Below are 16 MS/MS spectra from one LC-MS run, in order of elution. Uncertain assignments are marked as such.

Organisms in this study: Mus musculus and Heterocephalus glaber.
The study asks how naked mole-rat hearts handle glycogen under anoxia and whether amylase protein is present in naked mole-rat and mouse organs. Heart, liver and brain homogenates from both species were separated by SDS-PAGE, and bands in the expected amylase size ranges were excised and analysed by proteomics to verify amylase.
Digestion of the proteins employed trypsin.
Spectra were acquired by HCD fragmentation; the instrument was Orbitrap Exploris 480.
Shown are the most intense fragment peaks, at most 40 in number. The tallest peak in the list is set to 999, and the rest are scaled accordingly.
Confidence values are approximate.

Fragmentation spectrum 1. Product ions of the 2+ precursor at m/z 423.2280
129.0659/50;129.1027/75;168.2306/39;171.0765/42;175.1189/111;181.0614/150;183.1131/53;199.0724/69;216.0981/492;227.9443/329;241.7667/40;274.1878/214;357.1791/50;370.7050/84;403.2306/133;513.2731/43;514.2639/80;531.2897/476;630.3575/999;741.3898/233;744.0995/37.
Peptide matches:
1. SQVQEVR (confidence 90%)
Bonds covered: 5 of 6
Peaks accounted for:
175.1189,y1 +R
274.1878,y2 +V
403.2306,y3 +E
531.2897,y4 +Q
630.3575,y5 +V
216.0981,b2 +SQ
513.2731,y4-H2O
514.2639,y4-NH3
741.3898,y6-NH3
370.7050,y6-H2O^2
199.0724,b2-NH3
357.1791,VQE internal

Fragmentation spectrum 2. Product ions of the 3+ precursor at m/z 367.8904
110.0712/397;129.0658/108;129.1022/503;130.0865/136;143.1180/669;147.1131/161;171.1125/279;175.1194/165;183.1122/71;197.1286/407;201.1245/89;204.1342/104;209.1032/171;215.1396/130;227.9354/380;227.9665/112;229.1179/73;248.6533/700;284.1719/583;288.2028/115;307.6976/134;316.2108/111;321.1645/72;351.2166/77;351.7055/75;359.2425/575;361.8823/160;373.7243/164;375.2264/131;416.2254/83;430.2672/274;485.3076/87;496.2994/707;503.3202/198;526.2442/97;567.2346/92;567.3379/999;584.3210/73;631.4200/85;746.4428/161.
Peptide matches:
1. EILDKKVEK (confidence 95%)
Bonds covered: 6 of 8
Peaks accounted for:
147.1131,y1 +K
375.2264,y3 +VE
503.3202,y4 +K
631.4200,y5 +K
316.2108,y5^2
746.4428,y6 +D
373.7243,y6^2
430.2672,y7^2 +L
129.1022,y1-H2O
130.0865,y1-NH3
485.3076,y4-H2O
307.6976,y5-NH3^2
215.1396,a2
361.8823,precursor-H2O^3

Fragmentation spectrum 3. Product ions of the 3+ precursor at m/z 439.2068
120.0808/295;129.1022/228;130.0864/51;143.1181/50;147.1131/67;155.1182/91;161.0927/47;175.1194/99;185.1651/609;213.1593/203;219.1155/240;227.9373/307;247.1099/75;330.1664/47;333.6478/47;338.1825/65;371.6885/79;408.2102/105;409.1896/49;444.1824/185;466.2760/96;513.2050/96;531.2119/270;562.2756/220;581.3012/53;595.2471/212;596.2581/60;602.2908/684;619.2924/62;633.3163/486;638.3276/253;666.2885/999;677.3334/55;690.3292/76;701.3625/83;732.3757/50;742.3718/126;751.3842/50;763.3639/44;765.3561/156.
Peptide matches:
1. RGDDSFGDKYR (confidence 99%)
Bonds covered: 7 of 10
Peaks accounted for:
175.1194,y1 +R
338.1825,y2 +Y
466.2760,y3 +K
581.3012,y4 +D
638.3276,y5 +G
444.1824,b4
531.2119,b5 +S
513.2050,b5-H2O
120.0808,Imm-F

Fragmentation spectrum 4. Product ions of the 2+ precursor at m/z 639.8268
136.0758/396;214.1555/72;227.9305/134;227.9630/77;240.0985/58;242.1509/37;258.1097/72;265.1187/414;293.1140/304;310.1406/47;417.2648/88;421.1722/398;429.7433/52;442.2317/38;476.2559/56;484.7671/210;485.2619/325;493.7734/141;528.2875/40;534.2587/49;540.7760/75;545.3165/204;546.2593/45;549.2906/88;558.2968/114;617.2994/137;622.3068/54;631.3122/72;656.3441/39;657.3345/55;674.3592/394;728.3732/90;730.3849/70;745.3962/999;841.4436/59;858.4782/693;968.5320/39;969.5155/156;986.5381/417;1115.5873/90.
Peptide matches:
1. KYSPEENQRK (confidence 50%)
Peaks accounted for:
545.3165,y4
674.3592,y5 +E
476.2559,b4
528.2875,y4-NH3
656.3441,y5-H2O
657.3345,y5-NH3
631.3122,precursor-NH3^2
136.0758,Imm-Y

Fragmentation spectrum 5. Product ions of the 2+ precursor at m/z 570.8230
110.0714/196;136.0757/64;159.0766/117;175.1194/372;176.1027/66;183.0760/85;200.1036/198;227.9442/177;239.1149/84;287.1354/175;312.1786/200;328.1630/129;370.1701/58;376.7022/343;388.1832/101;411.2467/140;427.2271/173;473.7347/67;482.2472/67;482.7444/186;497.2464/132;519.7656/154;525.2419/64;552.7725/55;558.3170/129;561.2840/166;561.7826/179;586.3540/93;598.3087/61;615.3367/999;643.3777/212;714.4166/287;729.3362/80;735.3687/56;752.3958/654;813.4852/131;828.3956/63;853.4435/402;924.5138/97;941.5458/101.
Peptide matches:
1. AQQVAGPTLQK (confidence 90%)
Bonds covered: 5 of 10
Peaks accounted for:
586.3540,y5
643.3777,y6 +G
714.4166,y7 +A
813.4852,y8 +V
941.5458,y9 +Q
200.1036,b2 +AQ
328.1630,b3 +Q
427.2271,b4 +V
924.5138,y9-NH3
183.0760,b2-NH3

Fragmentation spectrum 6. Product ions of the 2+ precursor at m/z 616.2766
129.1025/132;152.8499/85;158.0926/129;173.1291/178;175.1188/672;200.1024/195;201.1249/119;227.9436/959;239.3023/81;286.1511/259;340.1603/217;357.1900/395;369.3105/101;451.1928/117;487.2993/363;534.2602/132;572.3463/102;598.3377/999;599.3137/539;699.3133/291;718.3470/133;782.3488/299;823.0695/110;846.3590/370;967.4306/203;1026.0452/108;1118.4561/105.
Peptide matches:
1. LSGQM(+15.99)TFM(+15.99)ER (confidence 90%)
Bonds covered: 6 of 9
Peaks accounted for:
175.1188,y1 +R
451.1928,y3 +M(+15.99)E
699.3133,y5 +TF
846.3590,y6 +M(+15.99)
1118.4561,y9 +SGQ
201.1249,b2 +LS
158.0926,y1-NH3
286.1511,y2-H2O
782.3488,y6-CH4SO
967.4306,y8-CH4SO
173.1291,a2

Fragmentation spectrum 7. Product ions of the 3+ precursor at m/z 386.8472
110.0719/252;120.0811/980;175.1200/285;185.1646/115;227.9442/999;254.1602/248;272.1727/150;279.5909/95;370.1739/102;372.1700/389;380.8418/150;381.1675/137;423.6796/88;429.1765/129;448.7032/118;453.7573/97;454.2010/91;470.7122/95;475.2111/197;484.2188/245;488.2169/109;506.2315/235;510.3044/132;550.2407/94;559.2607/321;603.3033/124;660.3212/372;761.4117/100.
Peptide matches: unknown

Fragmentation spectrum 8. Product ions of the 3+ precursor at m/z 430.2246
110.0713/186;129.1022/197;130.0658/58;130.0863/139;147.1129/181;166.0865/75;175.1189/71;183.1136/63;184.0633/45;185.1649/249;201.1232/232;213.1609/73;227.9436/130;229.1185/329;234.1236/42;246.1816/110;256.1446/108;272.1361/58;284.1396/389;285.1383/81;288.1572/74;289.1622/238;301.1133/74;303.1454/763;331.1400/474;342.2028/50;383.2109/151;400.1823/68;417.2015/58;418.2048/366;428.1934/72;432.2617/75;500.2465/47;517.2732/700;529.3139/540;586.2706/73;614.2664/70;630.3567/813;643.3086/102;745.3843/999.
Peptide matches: no confident match
Several fragments fit a peptide of similar m/z: IDIVENR, charge 2, m/z 429.74; its peaks: y1 175.1189, b2 229.1185, y2 289.1622, b3 342.2028, y3 418.2048, y4 517.2732, y5 630.3567, y6 745.3843

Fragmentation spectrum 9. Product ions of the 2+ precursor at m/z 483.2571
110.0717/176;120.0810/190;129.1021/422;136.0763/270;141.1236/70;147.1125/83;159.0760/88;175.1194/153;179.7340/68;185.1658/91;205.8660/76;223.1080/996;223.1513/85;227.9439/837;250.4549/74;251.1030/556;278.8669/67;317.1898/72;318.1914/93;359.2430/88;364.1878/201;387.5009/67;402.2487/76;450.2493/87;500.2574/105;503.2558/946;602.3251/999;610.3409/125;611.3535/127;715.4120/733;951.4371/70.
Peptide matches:
1. SYLVGEAAR (confidence 90%)
Bonds covered: 5 of 8
Peaks accounted for:
175.1194,y1 +R
317.1898,y3 +AA
503.2558,y5 +GE
602.3251,y6 +V
715.4120,y7 +L
251.1030,b2 +SY
364.1878,b3 +L
223.1080,a2
136.0763,Imm-Y

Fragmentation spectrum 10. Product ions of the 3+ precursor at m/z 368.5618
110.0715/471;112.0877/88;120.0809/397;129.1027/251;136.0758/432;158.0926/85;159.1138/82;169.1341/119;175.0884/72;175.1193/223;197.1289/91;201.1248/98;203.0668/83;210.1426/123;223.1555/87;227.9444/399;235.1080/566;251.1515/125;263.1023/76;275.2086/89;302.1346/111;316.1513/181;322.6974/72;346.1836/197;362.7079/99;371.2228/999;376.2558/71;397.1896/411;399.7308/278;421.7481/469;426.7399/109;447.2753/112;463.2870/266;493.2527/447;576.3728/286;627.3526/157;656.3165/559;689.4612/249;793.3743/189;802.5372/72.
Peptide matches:
1. VSDLLLSTKK (confidence 90%)
Bonds covered: 6 of 9
Peaks accounted for:
275.2086,y2 +KK
376.2558,y3 +T
463.2870,y4 +S
576.3728,y5 +L
689.4612,y6 +L
802.5372,y7 +L
302.1346,b3 +VSD
129.1027,y1-H2O
159.1138,a2

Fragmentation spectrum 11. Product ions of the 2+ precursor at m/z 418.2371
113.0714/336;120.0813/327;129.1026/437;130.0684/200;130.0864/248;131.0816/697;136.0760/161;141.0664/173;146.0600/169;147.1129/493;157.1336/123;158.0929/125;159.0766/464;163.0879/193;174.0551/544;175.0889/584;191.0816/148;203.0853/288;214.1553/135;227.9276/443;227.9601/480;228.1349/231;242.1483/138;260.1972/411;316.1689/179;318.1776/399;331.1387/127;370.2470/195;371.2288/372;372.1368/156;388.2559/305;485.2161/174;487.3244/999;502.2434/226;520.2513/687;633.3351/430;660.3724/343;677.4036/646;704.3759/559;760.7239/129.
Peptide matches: none found

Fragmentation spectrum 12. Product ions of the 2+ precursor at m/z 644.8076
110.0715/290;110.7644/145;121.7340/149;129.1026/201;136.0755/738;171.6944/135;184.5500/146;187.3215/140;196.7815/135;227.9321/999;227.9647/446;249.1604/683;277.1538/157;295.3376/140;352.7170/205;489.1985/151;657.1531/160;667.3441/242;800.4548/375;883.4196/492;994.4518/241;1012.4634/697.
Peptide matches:
1. YLESEEYLSR (confidence 85%)
Bonds covered: 3 of 9
Peaks accounted for:
667.3441,y5
883.4196,y7 +SE
1012.4634,y8 +E
277.1538,b2 +YL
994.4518,y8-H2O
249.1604,a2
136.0755,Imm-Y

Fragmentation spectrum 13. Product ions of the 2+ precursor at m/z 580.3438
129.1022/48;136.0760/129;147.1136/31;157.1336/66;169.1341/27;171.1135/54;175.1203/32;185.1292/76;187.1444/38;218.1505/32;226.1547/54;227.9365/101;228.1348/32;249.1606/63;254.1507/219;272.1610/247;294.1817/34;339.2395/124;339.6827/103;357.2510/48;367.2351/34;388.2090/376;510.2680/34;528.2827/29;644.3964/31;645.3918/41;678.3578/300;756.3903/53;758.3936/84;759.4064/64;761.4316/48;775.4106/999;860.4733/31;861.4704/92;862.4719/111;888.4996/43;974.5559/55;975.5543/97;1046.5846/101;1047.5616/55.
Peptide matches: unidentified

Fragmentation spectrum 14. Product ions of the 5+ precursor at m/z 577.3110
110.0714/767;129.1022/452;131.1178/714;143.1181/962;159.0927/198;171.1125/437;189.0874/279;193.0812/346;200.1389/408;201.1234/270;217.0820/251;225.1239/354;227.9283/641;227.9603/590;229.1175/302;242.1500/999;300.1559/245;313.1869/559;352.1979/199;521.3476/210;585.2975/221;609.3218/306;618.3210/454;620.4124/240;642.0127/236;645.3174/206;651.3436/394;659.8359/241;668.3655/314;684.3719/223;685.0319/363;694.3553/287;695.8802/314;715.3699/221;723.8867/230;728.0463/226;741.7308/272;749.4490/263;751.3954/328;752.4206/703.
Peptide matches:
1. LQAVEVVITHLAPGTKHETWSGHVVSS (confidence 60%)
Peaks accounted for:
193.0812,y2 +SS
585.2975,y6
715.3699,y20^3
242.1500,b2 +LQ
313.1869,b3 +A
225.1239,b2-NH3
300.1559,AVE internal
352.1979,ITH internal
110.0714,Imm-H
159.0927,Imm-W

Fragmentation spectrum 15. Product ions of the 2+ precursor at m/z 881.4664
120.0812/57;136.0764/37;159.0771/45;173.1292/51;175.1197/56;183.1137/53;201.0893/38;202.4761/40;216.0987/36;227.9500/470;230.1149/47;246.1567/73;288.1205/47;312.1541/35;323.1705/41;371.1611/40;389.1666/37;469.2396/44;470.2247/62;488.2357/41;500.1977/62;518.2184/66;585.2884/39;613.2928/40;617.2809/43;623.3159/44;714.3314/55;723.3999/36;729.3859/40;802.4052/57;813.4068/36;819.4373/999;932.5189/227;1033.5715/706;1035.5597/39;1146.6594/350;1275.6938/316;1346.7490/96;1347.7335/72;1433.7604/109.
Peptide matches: unidentified
Several fragments fit a peptide of similar m/z: VTQSAEITIPVTFEAR, charge 2, m/z 881.47; its peaks: y1 175.1197, y2 246.1567, y5 623.3159, y7 819.4373, y8 932.5189, y9 1033.5715, y10 1146.6594, y11 1275.6938, y13 1433.7604

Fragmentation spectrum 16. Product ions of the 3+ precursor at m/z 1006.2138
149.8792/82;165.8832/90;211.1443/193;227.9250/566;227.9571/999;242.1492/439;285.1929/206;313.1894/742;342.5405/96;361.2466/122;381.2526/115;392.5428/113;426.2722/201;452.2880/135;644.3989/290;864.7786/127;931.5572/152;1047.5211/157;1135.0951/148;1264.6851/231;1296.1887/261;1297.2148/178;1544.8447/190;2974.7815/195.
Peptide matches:
1. AIGAIPLIQGEYM(+15.99)VPC(+57.02)EKVSSLPSVTLK (confidence 90%)
Bonds covered: 7 of 27
Peaks accounted for:
361.2466,y3 +TLK
644.3989,y6 +PSV
931.5572,y9 +SSL
1544.8447,y14
1296.1887,y23^2
242.1492,b3 +AIG
313.1894,b4 +A
426.2722,b5 +I
285.1929,a4
452.2880,PLIQ internal